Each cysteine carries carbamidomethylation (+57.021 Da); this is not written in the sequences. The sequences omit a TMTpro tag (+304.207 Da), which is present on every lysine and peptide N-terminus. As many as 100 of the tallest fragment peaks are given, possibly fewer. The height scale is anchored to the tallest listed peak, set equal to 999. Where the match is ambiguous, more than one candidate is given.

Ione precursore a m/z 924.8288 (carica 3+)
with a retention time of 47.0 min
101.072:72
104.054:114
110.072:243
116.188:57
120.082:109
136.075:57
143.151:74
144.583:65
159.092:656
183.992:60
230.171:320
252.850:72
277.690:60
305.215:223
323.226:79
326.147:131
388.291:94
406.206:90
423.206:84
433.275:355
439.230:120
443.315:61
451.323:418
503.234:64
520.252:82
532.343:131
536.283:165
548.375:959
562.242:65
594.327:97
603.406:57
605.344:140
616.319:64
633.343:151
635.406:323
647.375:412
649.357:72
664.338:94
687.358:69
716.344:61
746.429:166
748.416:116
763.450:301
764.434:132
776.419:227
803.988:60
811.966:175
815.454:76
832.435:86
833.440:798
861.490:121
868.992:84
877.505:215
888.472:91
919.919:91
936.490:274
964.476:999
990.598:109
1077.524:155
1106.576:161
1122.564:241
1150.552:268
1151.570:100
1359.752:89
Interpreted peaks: y1 +K at 451.323; y2 +P at 548.375; y3 +S at 635.406; y5 +NQ at 877.505; y6 +L at 990.598; y12²⁺ at 811.966; b1 +Q at 433.275; b2 +V at 532.343; b3 +D at 647.375; b4 +E at 776.419; b5 +G at 833.440; b6 +M at 964.476; b7 +W at 1150.552; y4-NH3 at 746.429; a4 at 748.416; a7 at 1122.564; internal PNN at 326.147; internal PNNL at 439.230; internal PPPNN at 520.252; internal PPNNL at 536.283; imm. Q at 101.072; imm. M at 104.054; imm. W at 159.092; cleaved tag at 305.215
Top hit: QVDEGMWPPPNNLLNQSPK (0.99)
Molecular formula: C111[13C]14H196N28[15N]4O36S
Cleavages seen: 12 of 18
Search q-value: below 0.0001
Protein match: SRC kinase signaling inhibitor 1 (Srcin1, Q9QWI6)
Residues: 895-913
Measured neutral mass: 2771.465 Da
Order not shown by the fragments: P8-L13, N15-Q16

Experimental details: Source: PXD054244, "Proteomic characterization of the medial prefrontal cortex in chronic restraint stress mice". The sample analysed here came from Mus musculus. Medial prefrontal cortex lysed in SDS buffer with protease inhibitors, reduced with DTT, alkylated with iodoacetamide, acetone precipitated, digested, TMT labelled; LC-MS/MS on Orbitrap Fusion Lumos. Sample conditions: material: medial prefrontal cortex. Cleaved with trypsin. The spectra were recorded on Orbitrap Fusion Lumos.